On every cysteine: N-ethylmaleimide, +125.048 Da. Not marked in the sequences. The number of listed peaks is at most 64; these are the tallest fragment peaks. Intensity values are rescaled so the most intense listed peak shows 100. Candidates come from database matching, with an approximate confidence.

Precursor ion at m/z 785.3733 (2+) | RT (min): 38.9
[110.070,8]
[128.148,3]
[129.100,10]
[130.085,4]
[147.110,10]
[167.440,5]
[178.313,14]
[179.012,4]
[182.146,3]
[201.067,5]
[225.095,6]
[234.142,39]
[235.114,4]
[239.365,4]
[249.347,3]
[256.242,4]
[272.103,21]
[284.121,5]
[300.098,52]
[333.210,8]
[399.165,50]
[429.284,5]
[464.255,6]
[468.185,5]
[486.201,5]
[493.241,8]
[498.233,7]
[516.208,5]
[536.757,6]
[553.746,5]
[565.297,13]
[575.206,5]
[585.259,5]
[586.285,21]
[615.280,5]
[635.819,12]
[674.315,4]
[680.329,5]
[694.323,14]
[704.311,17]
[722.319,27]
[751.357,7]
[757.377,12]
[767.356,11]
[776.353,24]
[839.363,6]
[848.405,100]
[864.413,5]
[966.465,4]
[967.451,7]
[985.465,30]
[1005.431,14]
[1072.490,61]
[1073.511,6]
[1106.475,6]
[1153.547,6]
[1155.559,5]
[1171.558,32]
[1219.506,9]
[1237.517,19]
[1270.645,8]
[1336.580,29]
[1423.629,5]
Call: CAVVSHPADTMVSK (99%)
Modified residues: only the fixed ones; Calculated mass: 1568.7327 Da; Mass error: -0.4 ppm; Matched intensity: 86%; Bond coverage: 12 of 13; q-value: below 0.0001; Cleavage: one end was not made by the enzyme; Stretches of unproven order: C1-A2
Labelled peaks: [(110.070, "Imm-H"), (129.100, "y1-H2O"), (130.085, "y1-NH3"), (147.110, "y1"), (201.067, "a1"), (225.095, "internal SH"), (234.142, "y2"), (235.114, "internal HP"), (272.103, "a2"), (284.121, "internal PAD"), (300.098, "b2"), (333.210, "y3"), (399.165, "b3"), (464.255, "y4"), (493.241, "y9²⁺"), (498.233, "b4"), (516.208, "internal PADTM"), (536.757, "y10²⁺"), (553.746, "b10²⁺"), (565.297, "y5"), (585.259, "b5"), (586.285, "y11²⁺"), (635.819, "y12²⁺"), (680.329, "y6"), (694.323, "a6"), (704.311, "b6-H2O"), (722.319, "b6"), (751.357, "y7"), (776.353, "p-H2O²⁺"), (848.405, "y8"), (967.451, "y9-H2O"), (985.465, "y9"), (1005.431, "b9"), (1072.490, "y10"), (1106.475, "b10"), (1153.547, "y11-H2O"), (1171.558, "y11"), (1219.506, "b11-H2O"), (1237.517, "b11"), (1270.645, "y12"), (1336.580, "b12"), (1423.629, "b13")]

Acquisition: Species listed for the study: Yarrowia lipolytica and Rhodotorula toruloides. Sample conditions: strain: IFO0880; material: cells; method: label-free data-dependent acquisition, Orbitrap Fusion Lumos. Digested with trypsin. Tandem mass spectra were obtained by HCD.